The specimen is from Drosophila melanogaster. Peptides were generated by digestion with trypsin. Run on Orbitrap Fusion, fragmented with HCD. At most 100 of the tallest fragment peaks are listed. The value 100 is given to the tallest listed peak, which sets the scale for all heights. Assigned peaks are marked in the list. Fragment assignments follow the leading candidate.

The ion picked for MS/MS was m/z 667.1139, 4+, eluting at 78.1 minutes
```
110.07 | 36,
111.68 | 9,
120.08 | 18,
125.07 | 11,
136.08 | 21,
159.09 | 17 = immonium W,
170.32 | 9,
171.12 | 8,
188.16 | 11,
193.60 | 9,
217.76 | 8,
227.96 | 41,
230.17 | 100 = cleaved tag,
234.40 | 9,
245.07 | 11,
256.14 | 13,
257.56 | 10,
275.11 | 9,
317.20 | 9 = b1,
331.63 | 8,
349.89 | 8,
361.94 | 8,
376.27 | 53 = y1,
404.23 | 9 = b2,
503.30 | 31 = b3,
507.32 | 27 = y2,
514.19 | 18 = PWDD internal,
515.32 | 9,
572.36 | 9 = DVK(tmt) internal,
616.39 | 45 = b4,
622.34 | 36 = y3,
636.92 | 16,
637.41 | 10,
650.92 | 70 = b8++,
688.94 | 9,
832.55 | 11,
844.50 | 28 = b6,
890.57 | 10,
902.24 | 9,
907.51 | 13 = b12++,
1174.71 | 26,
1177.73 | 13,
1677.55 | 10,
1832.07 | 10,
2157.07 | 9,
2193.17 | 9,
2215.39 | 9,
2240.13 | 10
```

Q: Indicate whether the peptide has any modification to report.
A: Yes. Modification entry: a TMT 6/10/11-plex tag on the N-terminus, a TMT 6/10/11-plex tag on K8 and a TMT 6/10/11-plex tag on K17.

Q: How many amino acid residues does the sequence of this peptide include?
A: Number of residues: 17.

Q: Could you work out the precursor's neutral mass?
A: 2664.426 Da, calculated as (m/z − 1.00728) × 4.

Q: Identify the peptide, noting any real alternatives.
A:
1) (tmt)-SSVLLDVK(tmt)PWDDETDMK(tmt), probability 0.99

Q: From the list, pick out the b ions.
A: b1, b2, b3, b4, b6, b8 and b12.

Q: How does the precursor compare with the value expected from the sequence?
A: m/z calculated: 667.1145. Resulting error: -0.9 ppm.